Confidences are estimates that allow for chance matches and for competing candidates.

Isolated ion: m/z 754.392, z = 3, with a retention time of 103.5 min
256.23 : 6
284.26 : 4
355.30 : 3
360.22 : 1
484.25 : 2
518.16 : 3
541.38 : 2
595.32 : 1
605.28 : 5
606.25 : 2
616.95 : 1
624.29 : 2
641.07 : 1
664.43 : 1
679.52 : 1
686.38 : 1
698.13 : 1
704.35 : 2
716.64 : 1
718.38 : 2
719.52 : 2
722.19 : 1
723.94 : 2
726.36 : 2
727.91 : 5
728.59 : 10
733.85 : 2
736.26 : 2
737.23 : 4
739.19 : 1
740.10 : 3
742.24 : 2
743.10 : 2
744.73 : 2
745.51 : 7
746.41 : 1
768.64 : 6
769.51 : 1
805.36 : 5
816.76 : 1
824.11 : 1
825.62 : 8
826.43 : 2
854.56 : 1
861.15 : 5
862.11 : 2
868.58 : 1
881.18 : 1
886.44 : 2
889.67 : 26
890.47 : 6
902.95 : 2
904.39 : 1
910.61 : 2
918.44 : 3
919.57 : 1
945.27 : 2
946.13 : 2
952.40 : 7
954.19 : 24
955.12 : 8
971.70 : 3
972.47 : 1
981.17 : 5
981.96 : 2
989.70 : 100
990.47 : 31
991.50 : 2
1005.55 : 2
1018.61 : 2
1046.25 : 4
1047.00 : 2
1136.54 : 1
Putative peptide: (cam)-IIAEGANGPTTMGADKIFLER
How sure: 0.80
Not ruled out: none
Observed mass: 2260.154 Da
Fragment ions:
ion	m/z
a2	256.23
b2	284.26
b3	355.30
b4	484.25
b15^2+	728.59
y13^2+	740.10
y14^2+	768.64
y6	805.36
y15^2+	825.62
y16^2+	861.15
y17^2+	889.67
y18^2+	954.19
y19^2+	989.70
y20^2+	1046.25

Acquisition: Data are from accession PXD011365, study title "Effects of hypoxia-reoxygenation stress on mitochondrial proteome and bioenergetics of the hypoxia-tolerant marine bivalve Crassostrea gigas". Sample: Magallana gigas. Sample details: material: gill mitochondria; extract: phosphoprotein-enriched mitochondrial proteins. Digestion of the proteins employed trypsin. Fragmentation by CID. The fragment scans are low resolution (about ±0.5 m/z).